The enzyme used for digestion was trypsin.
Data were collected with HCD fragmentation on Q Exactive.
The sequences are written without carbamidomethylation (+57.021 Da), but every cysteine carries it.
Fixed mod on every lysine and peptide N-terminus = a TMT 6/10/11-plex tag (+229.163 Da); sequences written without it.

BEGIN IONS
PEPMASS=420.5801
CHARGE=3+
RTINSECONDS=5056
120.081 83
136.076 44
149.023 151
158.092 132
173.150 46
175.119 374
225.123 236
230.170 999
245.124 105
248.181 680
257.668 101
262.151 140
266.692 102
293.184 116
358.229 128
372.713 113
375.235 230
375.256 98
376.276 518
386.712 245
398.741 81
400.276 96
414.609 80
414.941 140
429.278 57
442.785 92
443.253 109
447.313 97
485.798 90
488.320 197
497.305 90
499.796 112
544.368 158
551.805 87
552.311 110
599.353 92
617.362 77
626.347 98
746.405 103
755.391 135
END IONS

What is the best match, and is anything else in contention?
QREELLSR (high)

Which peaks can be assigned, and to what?
158.092,y1-NH3+
175.119,y1+
230.170,intact tag
245.124,y2-NH3+
257.668,b2++
262.151,y2+
358.229,b1+
375.235,y3+
386.712,b4++
443.253,b5++
488.320,y4+
497.305,b2-NH3+
499.796,b6++
599.353,y5-H2O+
617.362,y5+
626.347,b3-NH3+
746.405,y6+
755.391,b4-NH3+

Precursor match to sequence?
Taking 420.5805 as the calculated m/z, the error equals -0.9 ppm.